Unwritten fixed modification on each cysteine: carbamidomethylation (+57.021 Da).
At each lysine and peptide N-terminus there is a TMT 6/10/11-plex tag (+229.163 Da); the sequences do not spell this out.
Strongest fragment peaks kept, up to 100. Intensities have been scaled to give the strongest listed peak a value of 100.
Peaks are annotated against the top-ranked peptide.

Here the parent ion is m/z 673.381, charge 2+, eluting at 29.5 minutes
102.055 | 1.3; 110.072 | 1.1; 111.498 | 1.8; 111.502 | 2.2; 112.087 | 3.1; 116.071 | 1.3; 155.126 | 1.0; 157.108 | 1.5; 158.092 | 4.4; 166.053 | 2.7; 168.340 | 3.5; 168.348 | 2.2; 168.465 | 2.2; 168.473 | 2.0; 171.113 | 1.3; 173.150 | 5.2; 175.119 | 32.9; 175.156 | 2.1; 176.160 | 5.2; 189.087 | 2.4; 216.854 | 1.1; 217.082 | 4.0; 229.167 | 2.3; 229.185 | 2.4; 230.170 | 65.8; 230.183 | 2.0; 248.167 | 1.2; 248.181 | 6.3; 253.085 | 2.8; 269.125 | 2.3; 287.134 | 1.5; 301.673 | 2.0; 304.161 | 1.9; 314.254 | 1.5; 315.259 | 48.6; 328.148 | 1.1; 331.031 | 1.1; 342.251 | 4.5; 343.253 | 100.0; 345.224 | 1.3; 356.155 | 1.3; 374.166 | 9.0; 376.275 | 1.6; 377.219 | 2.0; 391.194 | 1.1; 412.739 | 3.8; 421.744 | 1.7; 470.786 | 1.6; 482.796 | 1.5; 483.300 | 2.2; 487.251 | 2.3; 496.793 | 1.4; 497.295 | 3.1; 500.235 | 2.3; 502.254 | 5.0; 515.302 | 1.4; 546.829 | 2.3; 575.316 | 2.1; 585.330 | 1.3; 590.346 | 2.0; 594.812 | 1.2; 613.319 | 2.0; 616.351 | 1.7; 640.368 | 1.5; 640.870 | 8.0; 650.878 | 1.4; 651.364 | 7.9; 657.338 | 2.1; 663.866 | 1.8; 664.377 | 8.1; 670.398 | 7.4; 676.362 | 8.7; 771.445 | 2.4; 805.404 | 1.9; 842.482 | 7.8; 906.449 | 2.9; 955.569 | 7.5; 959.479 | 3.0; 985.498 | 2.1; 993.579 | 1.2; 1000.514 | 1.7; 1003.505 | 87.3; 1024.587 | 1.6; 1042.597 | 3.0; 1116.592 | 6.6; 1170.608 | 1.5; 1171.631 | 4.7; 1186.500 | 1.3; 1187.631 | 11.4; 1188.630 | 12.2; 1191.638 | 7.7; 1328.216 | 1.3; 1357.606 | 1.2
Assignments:
m/z 102.055: Imm-E
m/z 112.087: Imm-R-NH3
m/z 157.108: y1-H2O
m/z 158.092: y1-NH3
m/z 175.119: y1
m/z 189.087: internal-SE-CO
m/z 217.082: internal-SE
m/z 230.170: tag ion
m/z 287.134: y2-NH3
m/z 304.161: y2
m/z 315.259: a1
m/z 328.148: internal-PTE
m/z 343.253: b1
m/z 374.166: y3-NH3
m/z 391.194: y3
m/z 487.251: y4-NH3
m/z 500.235: internal-PTETA
m/z 502.254: y9 2+
m/z 575.316: y5
m/z 613.319: internal-PTETAL
m/z 664.377: prec-H2O 2+
m/z 670.398: b4
m/z 676.362: y6
m/z 771.445: b5
m/z 805.404: y7
m/z 842.482: b6
m/z 906.449: y8
m/z 955.569: b7
m/z 985.498: y9-H2O
m/z 1003.505: y9
m/z 1024.587: b8-H2O
m/z 1042.597: b8
m/z 1171.631: b9
Best hit: LPTETALSER [secure]
Modified residues: only the fixed ones; Molecular formula: C55[13C]4H101N14[15N]O20; Theoretical neutral mass: 1344.7452 Da; Share of listed intensity explained: 72%; Organism: Oceanidesulfovibrio marinus; Observed mass: 1344.747 Da; Residues whose order the peaks leave open: none

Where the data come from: Sample origin: Oceanidesulfovibrio marinus. Digestion enzyme: trypsin. How were the spectra acquired? On Q Exactive Plus, using HCD.